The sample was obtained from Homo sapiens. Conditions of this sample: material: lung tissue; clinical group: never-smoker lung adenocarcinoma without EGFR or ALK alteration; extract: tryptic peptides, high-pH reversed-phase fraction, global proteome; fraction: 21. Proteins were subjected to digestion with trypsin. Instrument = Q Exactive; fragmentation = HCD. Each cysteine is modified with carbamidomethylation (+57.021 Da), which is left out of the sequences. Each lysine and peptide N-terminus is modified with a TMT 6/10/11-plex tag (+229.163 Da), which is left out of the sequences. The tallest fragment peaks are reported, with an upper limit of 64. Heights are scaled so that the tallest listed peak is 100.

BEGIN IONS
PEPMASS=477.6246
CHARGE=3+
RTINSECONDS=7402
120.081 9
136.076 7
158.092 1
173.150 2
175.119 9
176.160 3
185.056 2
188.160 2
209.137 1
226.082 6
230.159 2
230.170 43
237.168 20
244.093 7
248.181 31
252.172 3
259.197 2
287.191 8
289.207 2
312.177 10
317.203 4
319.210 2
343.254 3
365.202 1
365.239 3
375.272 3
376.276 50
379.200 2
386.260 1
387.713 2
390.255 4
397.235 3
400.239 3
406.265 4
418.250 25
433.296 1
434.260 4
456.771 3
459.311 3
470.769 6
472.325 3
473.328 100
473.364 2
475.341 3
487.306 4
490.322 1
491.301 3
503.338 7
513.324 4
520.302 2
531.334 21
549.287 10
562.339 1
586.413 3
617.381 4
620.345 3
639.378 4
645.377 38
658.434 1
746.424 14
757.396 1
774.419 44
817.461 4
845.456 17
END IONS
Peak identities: 226.08 int(NE-H2O) | 230.17 intact tag | 237.17 y2++ | 244.09 int(NE) | 289.21 a1 | 317.20 b1 | 376.28 y1 | 390.26 a2 | 400.24 b2-H2O | 418.25 b2 | 473.33 y2 | 503.34 a3 | 513.32 b3-H2O | 531.33 b3 | 586.41 y3 | 617.38 a4 | 645.38 b4 | 746.42 a5 | 757.40 b5-NH3 | 774.42 b5 | 817.46 a6 | 845.46 b6
Best hit: STINEALPK
Confidence in the match: very strong, 99%
PTMs: only the fixed ones; Molecular formula: C58[13C]8H113N13[15N]2O19; Monoisotopic mass: 1429.8546 Da; Precursor mass error: -1.9 ppm; Bond coverage: 8 of 8; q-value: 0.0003; Source protein: RalBP1-associated Eps domain-containing protein 2 (REPS2, Q8NFH8); Species: Homo sapiens; Stretches of unproven order: none